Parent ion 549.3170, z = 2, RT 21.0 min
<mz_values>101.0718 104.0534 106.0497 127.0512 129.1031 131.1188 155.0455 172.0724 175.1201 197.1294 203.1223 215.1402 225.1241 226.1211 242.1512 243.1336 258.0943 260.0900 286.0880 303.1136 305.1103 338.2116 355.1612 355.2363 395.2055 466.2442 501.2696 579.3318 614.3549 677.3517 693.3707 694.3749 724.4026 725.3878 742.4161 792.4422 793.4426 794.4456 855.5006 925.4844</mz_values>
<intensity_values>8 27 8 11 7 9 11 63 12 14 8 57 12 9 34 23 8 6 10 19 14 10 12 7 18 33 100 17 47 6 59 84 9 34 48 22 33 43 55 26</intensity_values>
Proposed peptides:
1. EIIQLPQEK (0.99)
Share of listed intensity explained: 41%
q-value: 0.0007
Protein: Protein FixC (DEACI_2543, A0A8S0VXG4)
Position in protein: 187-195
Protein's organism: Acididesulfobacillus acetoxydans
Measured neutral mass: 1096.619 Da
Order not fixed by the main ion series: E1-I2, P6-K9
Peak identities:
- Imm-Q, 101.0718
- y1-H2O, 129.1031
- a2, 215.1402
- b2-H2O, 225.1241
- b2, 243.1336
- b3-H2O, 338.2116
- internal PQE, 355.1612
- internal IIQ, 355.2363
- y4, 501.2696
- y5, 614.3549
- y6-H2O, 724.4026
- y6-NH3, 725.3878
- y6, 742.4161
- y7, 855.5006
Another precursor seems to contribute: GNMVNLAGYR, 2+, precursor 547.78. Ions: b2 172.0724, y1 175.1201, b3 303.1136, y3 395.2055, y4 466.2442, y5 579.3318, y6 693.3707, y7 792.4422

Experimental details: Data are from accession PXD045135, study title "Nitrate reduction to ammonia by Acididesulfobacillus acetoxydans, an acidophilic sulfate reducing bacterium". Organism: Acididesulfobacillus acetoxydans. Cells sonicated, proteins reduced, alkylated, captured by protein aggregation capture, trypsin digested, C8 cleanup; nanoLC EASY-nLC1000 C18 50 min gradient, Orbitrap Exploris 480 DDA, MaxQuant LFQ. The sample: strain: DSM 29876; material: cells; medium: anoxic basal medium with glycerol and yeast extract; time: mid-exponential phase; treatment: nitrate as electron acceptor (20 mM nitrate). Digestion was done with trypsin. Fragmentation: HCD; instrument: Orbitrap Exploris 480.